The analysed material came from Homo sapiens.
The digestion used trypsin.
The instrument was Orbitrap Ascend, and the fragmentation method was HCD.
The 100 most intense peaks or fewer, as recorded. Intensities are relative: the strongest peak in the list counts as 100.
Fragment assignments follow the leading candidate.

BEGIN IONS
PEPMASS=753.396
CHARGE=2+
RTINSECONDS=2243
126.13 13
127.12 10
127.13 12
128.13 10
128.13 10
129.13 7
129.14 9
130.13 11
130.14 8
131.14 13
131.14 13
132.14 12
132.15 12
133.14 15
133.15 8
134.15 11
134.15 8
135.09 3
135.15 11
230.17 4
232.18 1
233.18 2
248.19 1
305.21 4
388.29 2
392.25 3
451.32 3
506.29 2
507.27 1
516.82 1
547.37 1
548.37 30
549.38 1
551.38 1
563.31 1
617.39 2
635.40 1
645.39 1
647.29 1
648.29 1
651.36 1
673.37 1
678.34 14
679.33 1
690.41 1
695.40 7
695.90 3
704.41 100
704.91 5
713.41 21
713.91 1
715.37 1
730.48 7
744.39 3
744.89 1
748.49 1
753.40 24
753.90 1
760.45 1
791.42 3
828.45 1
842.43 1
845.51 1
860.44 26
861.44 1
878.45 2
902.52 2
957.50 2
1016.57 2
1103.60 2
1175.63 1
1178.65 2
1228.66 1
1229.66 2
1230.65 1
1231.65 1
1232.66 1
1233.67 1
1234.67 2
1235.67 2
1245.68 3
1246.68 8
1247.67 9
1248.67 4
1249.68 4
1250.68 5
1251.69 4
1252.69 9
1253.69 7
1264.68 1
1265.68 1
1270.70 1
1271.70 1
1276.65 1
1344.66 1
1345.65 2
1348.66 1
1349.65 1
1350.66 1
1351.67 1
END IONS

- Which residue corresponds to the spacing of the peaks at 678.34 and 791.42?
  Gap of 113.08 observed, consistent with residue mass 113.08 for leucine or isoleucine (L/I).

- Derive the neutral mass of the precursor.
  1504.777 Da, obtained as 2 × (m/z − 1.00728).

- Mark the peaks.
  451.32: y1 +K[TMTpro], 548.37: y2 +P, 715.37: y3 +S[Phospho], 828.45: y4 +L, 392.25: b1 +[TMTpro]-S, 506.29: b2 +N, 563.31: b3 +G, 678.34: b4 +D, 791.42: b5 +L, 617.39: y3-H3PO4, 730.48: y4-H3PO4, 845.51: y5-H3PO4, 902.52: y6-H3PO4, 1016.57: y7-H3PO4, 860.44: b6-H3PO4, 957.50: b7-H3PO4, 704.41: parent-H3PO4^2, 744.39: parent-H2O^2, 753.40: parent^2, 305.21: whole tag, 126.13: reporter, 127.12: reporter, 127.13: reporter, 128.13: reporter, 128.13: reporter, 129.13: reporter, 129.14: reporter, 130.13: reporter, 130.14: reporter, 131.14: reporter, 131.14: reporter, 132.14: reporter, 132.15: reporter, 133.14: reporter, 133.15: reporter, 134.15: reporter, 134.15: reporter, 135.15: reporter, 549.38: y2 iso1, 704.91: parent-H3PO4^2 iso1, 744.89: parent-H2O^2 iso1, 753.90: parent^2 iso1, 861.44: b6-H3PO4 iso1

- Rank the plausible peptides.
  * [TMTpro]-SNGDLS[Phospho]PK[TMTpro] | confident, 99%

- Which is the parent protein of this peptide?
  MARCKS-related protein (MARCKSL1, P49006), residues 36 to 43.

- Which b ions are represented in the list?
  b1, b2, b3, b4 and b5.